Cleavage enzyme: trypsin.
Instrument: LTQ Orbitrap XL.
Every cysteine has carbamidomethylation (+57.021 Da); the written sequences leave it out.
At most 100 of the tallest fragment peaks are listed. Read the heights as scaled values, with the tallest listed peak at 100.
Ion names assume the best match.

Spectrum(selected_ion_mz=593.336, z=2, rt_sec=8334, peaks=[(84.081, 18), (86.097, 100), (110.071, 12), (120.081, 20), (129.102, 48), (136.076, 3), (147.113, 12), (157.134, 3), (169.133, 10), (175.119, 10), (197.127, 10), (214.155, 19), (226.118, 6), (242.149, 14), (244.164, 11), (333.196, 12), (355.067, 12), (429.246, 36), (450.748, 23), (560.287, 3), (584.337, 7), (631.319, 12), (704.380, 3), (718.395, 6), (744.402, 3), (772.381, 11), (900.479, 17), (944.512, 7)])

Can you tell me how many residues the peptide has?
The peptide has 11 residues.

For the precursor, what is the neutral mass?
(m/z − 1.00728) × 2 = 1184.657 Da.

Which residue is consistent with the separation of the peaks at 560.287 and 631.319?
The interval measures 71.032 and matches alanine (A), residue mass 71.037.

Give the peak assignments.
147.113 y1+ +K; 429.246 y4+ +PAN; 560.287 y5+ +M; 631.319 y6+ +A; 744.402 y7+ +I; 944.512 y9+ +SL; 242.149 b2+ +QL; 129.102 y1-H2O+; 214.155 a2+; 584.337 precursor-H2O++; 84.081 Imm-K-NH3; 86.097 Imm-L/I

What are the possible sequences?
QLSLIAMPANK
Certainty: 99%

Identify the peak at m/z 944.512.
That's y9+ at m/z 944.512, in other words the last 9 residues (SLIAMPANK), charge 1+.

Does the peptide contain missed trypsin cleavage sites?
No.

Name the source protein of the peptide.
Hydrolase or acyltransferase (PP_0408, Q88QT0), residues 303 to 313.

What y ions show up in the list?
y1, y4, y5, y6, y7 and y9.